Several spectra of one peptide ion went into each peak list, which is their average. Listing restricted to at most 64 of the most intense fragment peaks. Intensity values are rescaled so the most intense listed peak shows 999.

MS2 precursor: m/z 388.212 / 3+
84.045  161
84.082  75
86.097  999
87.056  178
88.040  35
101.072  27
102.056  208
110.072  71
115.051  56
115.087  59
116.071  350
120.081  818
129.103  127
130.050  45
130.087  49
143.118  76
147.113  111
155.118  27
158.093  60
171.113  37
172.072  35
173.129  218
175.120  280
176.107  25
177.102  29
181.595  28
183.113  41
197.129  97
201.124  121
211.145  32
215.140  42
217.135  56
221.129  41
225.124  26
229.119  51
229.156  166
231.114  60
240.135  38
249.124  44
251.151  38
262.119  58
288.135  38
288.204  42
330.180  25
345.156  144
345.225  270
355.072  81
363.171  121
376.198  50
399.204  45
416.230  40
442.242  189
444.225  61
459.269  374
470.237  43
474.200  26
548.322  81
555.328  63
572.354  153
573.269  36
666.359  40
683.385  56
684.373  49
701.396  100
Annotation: 175.120: y1 +R, 288.204: y2 +I, 345.225: y3 +G, 459.269: y4 +N, 572.354: y5 +L, 701.396: y6 +E, 115.051: b2 +GG, 262.119: b3 +F, 363.171: b4 +T, 158.093: y1-NH3, 442.242: y4-NH3, 555.328: y5-NH3, 683.385: y6-H2O, 684.373: y6-NH3, 345.156: b4-H2O, 444.225: b5-H2O, 573.269: b6-H2O, 87.056: a2, 143.118: GI-CO internal, 171.113: GI internal, 172.072: NG internal, 173.129: TV-CO internal, 183.113: TV-H2O internal, 201.124: TV internal, 221.129: FT-CO internal, 229.119: VE internal, 231.114: FT-H2O internal, 249.124: FT internal, 84.045: imm(E-H2O), 86.097: imm(L/I), 102.056: imm(E), 120.081: imm(F)
Matches:
  GGFTVELNGIR (confidence 99%)
Modifications: none; Molecular formula: C51H83N15O16; Theoretical neutral mass: 1161.6142 Da; Explained intensity: 72%; Bonds covered: 9 of 10; From protein: Small ribosomal subunit protein bS1 (rpsA, P0AG67); Position in protein: 118-128; Species: Escherichia coli

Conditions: The sample under study is from Escherichia coli. The spectra were recorded with HCD fragmentation.